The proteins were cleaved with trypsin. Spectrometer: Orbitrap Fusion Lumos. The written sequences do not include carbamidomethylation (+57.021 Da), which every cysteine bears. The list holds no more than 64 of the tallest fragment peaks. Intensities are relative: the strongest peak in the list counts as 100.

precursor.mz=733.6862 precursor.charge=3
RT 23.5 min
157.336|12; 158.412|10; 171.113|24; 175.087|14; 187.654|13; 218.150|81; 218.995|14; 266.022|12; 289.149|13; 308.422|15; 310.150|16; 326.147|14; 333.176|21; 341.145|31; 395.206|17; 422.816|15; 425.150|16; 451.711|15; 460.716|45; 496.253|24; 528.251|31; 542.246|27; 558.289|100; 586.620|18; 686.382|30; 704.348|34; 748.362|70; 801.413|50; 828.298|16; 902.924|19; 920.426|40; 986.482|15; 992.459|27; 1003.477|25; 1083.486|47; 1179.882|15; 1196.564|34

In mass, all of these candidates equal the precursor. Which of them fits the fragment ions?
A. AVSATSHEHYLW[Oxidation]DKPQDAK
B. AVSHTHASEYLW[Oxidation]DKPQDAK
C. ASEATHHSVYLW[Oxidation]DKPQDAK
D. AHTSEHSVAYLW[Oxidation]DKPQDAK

B
b and y ion matches: 12 for A, 17 for B, 11 for C and 12 for D.

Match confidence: very likely
Fragment matches: y(5) = 558.289, y(2) = 218.150, y(12)++ = 748.362, y(7) = 801.413, b(10) = 1083.486, b(9)++ = 460.716, b(9) = 920.426, b(11) = 1196.564, b(7) = 704.348, internal-PQD = 341.145, y(6) = 686.382, b(10)++ = 542.246, y(8) = 1003.477, b(2) = 171.113, b(5) = 496.253, y(3) = 333.176, y(15)++ = 902.924, b(4) = 395.206, internal-THA = 310.150, b(9)-H2O++ = 451.711, internal-SHT = 326.147